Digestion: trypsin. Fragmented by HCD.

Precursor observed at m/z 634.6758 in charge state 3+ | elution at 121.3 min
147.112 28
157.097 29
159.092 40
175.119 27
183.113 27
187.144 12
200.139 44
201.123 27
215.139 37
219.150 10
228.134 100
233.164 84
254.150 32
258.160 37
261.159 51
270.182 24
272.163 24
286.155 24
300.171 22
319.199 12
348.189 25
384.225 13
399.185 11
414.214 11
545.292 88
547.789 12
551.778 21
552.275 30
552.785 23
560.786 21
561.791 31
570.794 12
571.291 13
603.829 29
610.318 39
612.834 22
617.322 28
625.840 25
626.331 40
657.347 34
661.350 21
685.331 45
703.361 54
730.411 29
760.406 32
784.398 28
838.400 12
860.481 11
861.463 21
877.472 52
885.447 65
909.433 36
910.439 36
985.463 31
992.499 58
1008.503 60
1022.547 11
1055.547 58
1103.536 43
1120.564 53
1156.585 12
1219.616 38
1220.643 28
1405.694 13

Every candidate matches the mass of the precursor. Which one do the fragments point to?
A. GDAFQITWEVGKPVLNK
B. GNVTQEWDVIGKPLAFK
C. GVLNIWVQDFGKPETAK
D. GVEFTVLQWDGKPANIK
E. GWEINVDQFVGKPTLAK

Option: C; peptide: GVLNIWVQDFGKPETAK. Matched b and y ions by option: 2 for A, 2 for B, 15 for C, 2 for D and 1 for E.

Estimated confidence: near certain, 99%
Peak assignments:
147.112  y1
157.097  b2
159.092  imm. W
200.139  y2-H2O
201.123  y2-NH3
270.182  b3
319.199  y3
384.225  b4
399.185  int PETA
414.214  int NIW
545.292  y5
551.778  y10-H2O++
552.275  y10-NH3++
560.786  y10++
610.318  y11++
703.361  y12++
730.411  y7
877.472  y8
992.499  y9
1008.503  b9-NH3
1103.536  y10-NH3
1120.564  y10
1219.616  y11
1405.694  y12